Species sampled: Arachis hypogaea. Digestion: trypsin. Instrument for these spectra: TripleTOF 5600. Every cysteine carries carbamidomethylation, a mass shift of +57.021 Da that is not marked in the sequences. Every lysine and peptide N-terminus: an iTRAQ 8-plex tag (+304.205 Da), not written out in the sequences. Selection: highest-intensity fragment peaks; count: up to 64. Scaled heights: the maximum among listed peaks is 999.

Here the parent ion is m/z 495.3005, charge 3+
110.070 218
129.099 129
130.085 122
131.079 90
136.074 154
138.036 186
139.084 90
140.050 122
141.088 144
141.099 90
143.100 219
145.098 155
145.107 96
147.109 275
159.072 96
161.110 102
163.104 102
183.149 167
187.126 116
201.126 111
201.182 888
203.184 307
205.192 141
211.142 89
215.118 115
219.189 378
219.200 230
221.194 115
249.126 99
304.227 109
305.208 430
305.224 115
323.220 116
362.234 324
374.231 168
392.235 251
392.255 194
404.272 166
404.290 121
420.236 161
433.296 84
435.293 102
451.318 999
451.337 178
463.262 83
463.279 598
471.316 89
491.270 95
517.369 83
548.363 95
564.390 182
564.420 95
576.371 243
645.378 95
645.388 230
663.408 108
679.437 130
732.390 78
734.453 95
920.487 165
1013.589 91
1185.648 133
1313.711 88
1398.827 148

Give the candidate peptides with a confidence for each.
SAISAADIK
Match confidence: firm

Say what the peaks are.
451.318 [y1] | 463.279 [b2] | 576.371 [b3] | 645.388 [b4-H2O] | 920.487 [b7] | 679.437 [y3] | 663.408 [b4] | 435.293 [a2] | 548.363 [a3]